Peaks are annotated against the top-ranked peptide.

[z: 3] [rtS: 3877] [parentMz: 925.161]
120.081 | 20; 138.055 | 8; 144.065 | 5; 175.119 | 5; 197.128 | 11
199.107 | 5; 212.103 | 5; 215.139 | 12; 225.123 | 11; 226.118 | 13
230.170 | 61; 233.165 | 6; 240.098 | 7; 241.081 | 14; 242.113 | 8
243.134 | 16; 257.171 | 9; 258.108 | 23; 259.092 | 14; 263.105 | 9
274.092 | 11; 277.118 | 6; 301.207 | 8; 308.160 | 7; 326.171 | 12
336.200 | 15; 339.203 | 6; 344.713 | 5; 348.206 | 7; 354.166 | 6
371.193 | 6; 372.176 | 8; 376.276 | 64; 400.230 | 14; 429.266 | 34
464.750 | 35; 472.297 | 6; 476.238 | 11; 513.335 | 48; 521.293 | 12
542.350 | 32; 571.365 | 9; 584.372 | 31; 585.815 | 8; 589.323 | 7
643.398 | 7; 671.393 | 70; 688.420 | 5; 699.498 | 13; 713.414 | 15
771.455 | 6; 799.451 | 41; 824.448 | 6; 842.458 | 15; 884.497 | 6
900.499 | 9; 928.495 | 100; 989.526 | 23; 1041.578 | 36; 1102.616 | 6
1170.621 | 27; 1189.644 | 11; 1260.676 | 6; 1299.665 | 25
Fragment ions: 376.276: y(1), 513.335: y(2), 257.171: y(2)(2+), 584.372: y(3), 713.414: y(4), 842.458: y(5), 989.526: y(6), 1102.616: y(7), 1189.644: y(8), 1260.676: y(9), 301.207: b(1), 429.266: b(2), 542.350: b(3), 671.393: b(4), 799.451: b(5), 928.495: b(6), 1041.578: b(7), 1170.621: b(8), 1299.665: b(9), 348.206: y(4)-18(2+), 824.448: y(5)-18, 643.398: a(4), 771.455: a(5), 900.499: a(6), 197.128: internal LT-18, 215.139: internal LT, 225.123: internal LE-18, 240.098: internal EQ-18, 241.081: internal EE-18, 243.134: internal LE, 258.108: internal EQ, 259.092: internal EE, 277.118: internal FE, 354.166: internal ELE-18, 371.193: internal QLE, 372.176: internal ELE, 120.081: imm. F, 230.170: cleaved tag
Possible peptides:
1) [+229.1629]-AQLEQELEELTASLFEEAHK[+229.1629]: 99%
Molecular formula: C117[13C]8H199N27[15N]2O41; Calculated mass: 2772.4587 Da; Bonds covered: 18 of 19; Precursor neutral mass: 2772.461 Da; Order not shown by the fragments: L10-T11

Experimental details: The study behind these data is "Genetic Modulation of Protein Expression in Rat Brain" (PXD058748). Material from Rattus norvegicus was analysed. Experimental condition: material: whole brain. The proteins were cleaved with trypsin. Measured on Orbitrap Fusion (HCD).